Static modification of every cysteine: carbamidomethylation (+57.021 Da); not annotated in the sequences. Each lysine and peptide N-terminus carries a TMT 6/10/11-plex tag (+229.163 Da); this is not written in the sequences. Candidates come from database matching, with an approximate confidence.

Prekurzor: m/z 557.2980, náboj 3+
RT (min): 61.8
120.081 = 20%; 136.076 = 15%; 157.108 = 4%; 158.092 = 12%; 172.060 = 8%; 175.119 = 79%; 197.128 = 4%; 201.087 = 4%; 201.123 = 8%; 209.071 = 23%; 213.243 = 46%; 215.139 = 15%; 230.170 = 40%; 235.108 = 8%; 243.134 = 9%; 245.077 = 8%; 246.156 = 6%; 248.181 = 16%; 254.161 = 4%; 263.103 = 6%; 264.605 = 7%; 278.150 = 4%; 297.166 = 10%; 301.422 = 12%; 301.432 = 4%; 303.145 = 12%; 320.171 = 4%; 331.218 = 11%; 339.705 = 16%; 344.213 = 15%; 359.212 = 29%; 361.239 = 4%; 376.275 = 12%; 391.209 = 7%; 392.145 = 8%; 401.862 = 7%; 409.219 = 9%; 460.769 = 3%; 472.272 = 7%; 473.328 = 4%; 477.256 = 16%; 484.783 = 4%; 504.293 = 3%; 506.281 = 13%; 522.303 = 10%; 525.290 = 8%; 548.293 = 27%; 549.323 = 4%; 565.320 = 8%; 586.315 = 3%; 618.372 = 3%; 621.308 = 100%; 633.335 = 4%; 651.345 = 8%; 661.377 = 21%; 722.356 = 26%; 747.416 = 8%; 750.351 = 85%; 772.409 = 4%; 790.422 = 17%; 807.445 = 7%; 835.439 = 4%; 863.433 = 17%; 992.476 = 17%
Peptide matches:
- EFDEIELAYRR (99%)
PTMs: only the fixed ones
Explained intensity: 71%
Bond coverage: 9 of 10
Protein: Glutamate receptor ionotropic, NMDA 2B (Grin2b, Q01097)
Location: 1101-1111
Observed mass: 1668.872 Da
Explained peaks: 120.081 imm. F | 136.076 imm. Y | 157.108 y1-H2O | 158.092 y1-NH3 | 175.119 y1 | 215.139 int(EI-CO) | 230.170 whole tag | 235.108 int(AY) | 243.134 int(EI) | 245.077 int(DE) | 263.103 int(FD) | 320.171 int(YR) | 331.218 y2 | 339.705 y5++ | 359.212 b1 | 391.209 int(AYR) | 392.145 int(FDE) | 460.769 y7++ | 477.256 y3-NH3 | 504.293 int(LAYR) | 506.281 b2 | 525.290 y8++ | 548.293 y4-NH3 | 565.320 y4 | 621.308 b3 | 661.377 y5-NH3 | 722.356 a4 | 750.351 b4 | 790.422 y6-NH3 | 807.445 y6 | 835.439 p++ | 863.433 b5 | 992.476 b6

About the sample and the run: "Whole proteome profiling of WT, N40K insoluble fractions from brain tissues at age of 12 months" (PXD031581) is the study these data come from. This one is from Mus musculus. Sample conditions: run type: fraction series; material: hippocampus; time: 12 months of age; extract: RIPA-insoluble fraction (8 M urea, 2% SDS); tmt mix: wild type and N40K transgenic; fraction: 28. Proteins were cut into peptides with trypsin. Fragmentation was carried out by HCD, with Q Exactive HF as the instrument.